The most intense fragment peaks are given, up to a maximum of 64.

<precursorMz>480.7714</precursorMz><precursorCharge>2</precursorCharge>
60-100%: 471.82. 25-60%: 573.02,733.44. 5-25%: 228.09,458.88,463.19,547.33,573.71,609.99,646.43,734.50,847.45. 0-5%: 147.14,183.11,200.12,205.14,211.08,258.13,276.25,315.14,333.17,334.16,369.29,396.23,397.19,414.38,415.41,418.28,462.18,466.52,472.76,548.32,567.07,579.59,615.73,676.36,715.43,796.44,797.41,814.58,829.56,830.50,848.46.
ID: INSVESAIK, very high
Mods: none
Elemental formula: C41H73N11O15
Theoretical neutral mass: 959.5288 Da
Precursor mass error: -0.5 ppm
Protein: Putative multiple sugar transport system ATP-binding protein (SAMN02745229_01099, A0A1M5WP58)
Species: Butyrivibrio fibrisolvens
Order not shown by the fragments: S6-I8
Fragment ions: prec-H2O²⁺ (471.82), y7 (733.44), y5 (547.33), b2 (228.09), y8 (847.45), y6 (646.43), y7 iso1 (734.50), y7-H2O (715.43), b3 (315.14), b2-NH3 (211.08), y4 (418.28), b4-NH3 (397.19), y5 iso1 (548.32), y1 (147.14), y8 iso1 (848.46)

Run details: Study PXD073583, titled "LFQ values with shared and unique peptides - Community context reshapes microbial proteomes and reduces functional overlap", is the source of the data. The sample: medium: YCFA medium. The digesting enzyme was trypsin. Fragmentation by CID. Fragment tolerance: 0.5 m/z.